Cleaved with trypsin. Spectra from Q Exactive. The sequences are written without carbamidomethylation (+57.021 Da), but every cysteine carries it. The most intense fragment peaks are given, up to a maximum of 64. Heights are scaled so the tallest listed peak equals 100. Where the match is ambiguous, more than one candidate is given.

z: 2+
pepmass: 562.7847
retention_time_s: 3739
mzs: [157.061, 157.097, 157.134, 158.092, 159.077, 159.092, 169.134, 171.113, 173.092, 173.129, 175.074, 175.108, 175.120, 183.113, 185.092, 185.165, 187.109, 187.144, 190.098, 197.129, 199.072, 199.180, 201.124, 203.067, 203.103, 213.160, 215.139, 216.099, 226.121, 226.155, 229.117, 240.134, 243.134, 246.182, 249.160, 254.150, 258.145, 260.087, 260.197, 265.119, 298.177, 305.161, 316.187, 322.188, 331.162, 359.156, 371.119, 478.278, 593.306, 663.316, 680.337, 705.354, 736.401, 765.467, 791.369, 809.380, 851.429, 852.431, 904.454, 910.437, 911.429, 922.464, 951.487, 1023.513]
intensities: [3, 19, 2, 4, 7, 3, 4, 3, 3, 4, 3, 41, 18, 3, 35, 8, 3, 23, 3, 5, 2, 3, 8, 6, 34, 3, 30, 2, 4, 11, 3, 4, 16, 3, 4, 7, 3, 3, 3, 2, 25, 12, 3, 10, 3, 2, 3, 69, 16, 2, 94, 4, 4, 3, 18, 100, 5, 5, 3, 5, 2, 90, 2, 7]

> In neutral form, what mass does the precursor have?
It is 1123.555 Da, since (m/z − 1.00728) × 2 gives that value.

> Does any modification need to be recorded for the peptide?
No.

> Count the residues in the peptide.
Peptide length = 10 residues.

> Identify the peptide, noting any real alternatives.
- TTLESDGVFR: 99%

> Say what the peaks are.
175.120 [y(1)], 322.188 [y(2)], 478.278 [y(4)], 593.306 [y(5)], 680.337 [y(6)], 809.380 [y(7)], 922.464 [y(8)], 1023.513 [y(9)], 203.103 [b(2)], 316.187 [b(3)], 158.092 [y(1)-NH3], 305.161 [y(2)-NH3], 663.316 [y(6)-NH3], 791.369 [y(7)-H2O], 904.454 [y(8)-H2O], 185.092 [b(2)-H2O], 298.177 [b(3)-H2O], 175.108 [a(2)], 157.097 [GV internal], 187.144 [TL-CO internal], 197.129 [TL-H2O internal], 203.067 [SD internal], 215.139 [TL internal], 243.134 [LE internal], 260.087 [SDG internal], 359.156 [SDGV internal]